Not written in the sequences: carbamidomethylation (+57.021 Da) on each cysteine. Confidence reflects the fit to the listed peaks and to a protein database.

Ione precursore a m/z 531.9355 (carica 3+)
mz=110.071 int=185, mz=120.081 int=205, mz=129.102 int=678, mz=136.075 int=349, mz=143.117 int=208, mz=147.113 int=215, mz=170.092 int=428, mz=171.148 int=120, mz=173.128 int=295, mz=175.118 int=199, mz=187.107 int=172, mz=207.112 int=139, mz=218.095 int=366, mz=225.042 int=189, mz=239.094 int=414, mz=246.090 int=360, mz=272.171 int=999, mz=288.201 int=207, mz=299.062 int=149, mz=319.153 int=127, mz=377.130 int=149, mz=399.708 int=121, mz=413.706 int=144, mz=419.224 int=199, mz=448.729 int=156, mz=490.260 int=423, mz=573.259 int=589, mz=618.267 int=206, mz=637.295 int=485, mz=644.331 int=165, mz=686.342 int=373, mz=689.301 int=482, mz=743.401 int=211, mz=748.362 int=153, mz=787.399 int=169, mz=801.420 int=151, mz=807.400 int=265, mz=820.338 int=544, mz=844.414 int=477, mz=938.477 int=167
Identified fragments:
- y1, 147.113
- y4, 419.224
- y5, 490.260
- y6, 637.295
- y6(2+), 319.153
- y8, 807.400
- b5, 573.259
- b6, 686.342
- b7, 787.399
- b8, 844.414
- y1-H2O, 129.102
- y8-CH4SO, 743.401
- b8-H2O(2+), 413.706
Sequence: TRGEELTGLM[Oxidation]AGSQK
Est. probability: 0.99
Lower-ranked matches: none found
Chemical formula: C64H112N20O25S | Mass error: +1.2 ppm | Explained intensity: 37% | Taxon: Homo sapiens | Neutral mass: 1592.785 Da

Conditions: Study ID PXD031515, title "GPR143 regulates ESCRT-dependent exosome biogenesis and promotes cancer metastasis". This one is from Homo sapiens. Instrument used: Q Exactive.